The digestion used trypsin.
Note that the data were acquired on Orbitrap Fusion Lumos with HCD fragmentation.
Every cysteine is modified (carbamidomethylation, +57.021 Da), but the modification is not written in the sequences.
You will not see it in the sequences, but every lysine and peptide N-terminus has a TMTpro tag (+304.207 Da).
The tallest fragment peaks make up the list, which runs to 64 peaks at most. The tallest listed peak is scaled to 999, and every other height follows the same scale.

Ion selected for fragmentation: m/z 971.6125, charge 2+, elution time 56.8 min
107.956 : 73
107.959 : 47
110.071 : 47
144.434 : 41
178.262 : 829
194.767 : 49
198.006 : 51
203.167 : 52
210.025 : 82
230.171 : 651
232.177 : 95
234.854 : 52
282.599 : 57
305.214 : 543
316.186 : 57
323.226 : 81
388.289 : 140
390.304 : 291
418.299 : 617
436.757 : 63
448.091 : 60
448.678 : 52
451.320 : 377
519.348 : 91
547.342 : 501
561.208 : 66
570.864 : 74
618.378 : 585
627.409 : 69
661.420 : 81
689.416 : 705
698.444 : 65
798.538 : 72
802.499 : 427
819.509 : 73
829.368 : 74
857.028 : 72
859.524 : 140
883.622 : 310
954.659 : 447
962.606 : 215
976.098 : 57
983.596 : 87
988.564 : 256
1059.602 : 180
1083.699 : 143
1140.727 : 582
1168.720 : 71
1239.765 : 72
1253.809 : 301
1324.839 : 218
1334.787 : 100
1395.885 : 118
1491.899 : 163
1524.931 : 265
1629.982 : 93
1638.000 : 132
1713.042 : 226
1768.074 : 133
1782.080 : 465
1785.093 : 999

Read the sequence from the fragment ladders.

Precursor m/z 971.6125 at 2+ works out to 1941.210 Da neutral mass.

Here is the y series, read from the C-terminus and starting from water plus a proton (19.018):
y1 451.320: +432.302 = K(+304.21)
y2 883.622: +432.302 = K(+304.21)
y3 954.659: +71.037 = A
y4 1083.699: +129.040 = E
y5 1140.727: +57.028 = G
y6 1253.809: +113.082 = L/I
y7 1324.839: +71.030 = A
y8 1395.885: +71.046 = A
y9 1524.931: +129.046 = E
Subtracting the last y ion from MH+: 417.29 = L/I with the terminal +304.21

The b ladder begins at 1.007 (a proton) and is read from the N-terminus:
b1 418.299: +417.292 = L/I with the terminal +304.21
b2 547.342: +129.043 = E
b3 618.378: +71.036 = A
b4 689.416: +71.038 = A
b5 802.499: +113.083 = L/I
b6 859.524: +57.025 = G
b7 988.564: +129.040 = E
b8 1059.602: +71.038 = A
b9 1491.899: +432.297 = K(+304.21)
From the last b ion to the whole peptide (MH+ - H2O): 432.31 = K(+304.21)

The matching sequence is LEAALGEAKK, which has a calculated mass of 1941.208 Da. Note that the steps do not separate L from I.

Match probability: 0.99
Peak assignments:
689.416 b4
418.299 b1
618.378 b3
1140.727 y5
305.214 cleaved tag
547.342 b2
954.659 y3
802.499 b5
451.320 y1
883.622 y2
1253.809 y6
390.304 a1
1524.931 y9
988.564 b7
1324.839 y7
962.606 precursor-H2O 2+
1059.602 b8
1491.899 b9
1083.699 y4
859.524 b6
1395.885 y8
519.348 a2
661.420 a4
570.864 y5 2+
627.409 y6 2+
698.444 y8 2+